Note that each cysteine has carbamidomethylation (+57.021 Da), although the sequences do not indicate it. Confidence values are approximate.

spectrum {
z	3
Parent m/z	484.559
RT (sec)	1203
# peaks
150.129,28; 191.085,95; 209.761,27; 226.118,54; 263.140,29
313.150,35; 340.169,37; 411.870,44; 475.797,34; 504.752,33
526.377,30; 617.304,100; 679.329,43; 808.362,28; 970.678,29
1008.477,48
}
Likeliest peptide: SMPQSLEGGGSHHK
How sure: 90%
PTMs: none
Chemical formula: C59H94N20O21S
Theoretical neutral mass: 1450.6623 Da
Intensity explained: 75%
Cleavages seen: 4 of 13
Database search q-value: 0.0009
Protein: Heterogeneous nuclear ribonucleoprotein L-like (A0A8C2MBH9)
Location: 112-125
Protein's organism: Cricetulus griseus
Observed mass: 1450.655 Da
Order taken from the database: S1-M2, P3-Q4, S5-L6, G8-K14
Marked peaks: {"y7": 679.329, "y7++": 340.169, "y8": 808.362, "y10": 1008.477, "y10++": 504.752, "y12++": 617.304, "y12+++": 411.870, "a2": 191.085, "int PQ": 226.118, "int PQS": 313.150}

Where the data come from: The biological material was derived from Cricetulus griseus. Recorded for this sample: strain: CHO-K1 (monoclonal antibody producing); material: cells; medium: SFM-II; treatment: 37 °C (no shift). Proteins were subjected to digestion with trypsin. Instrument: Orbitrap Eclipse (fragmentation by HCD).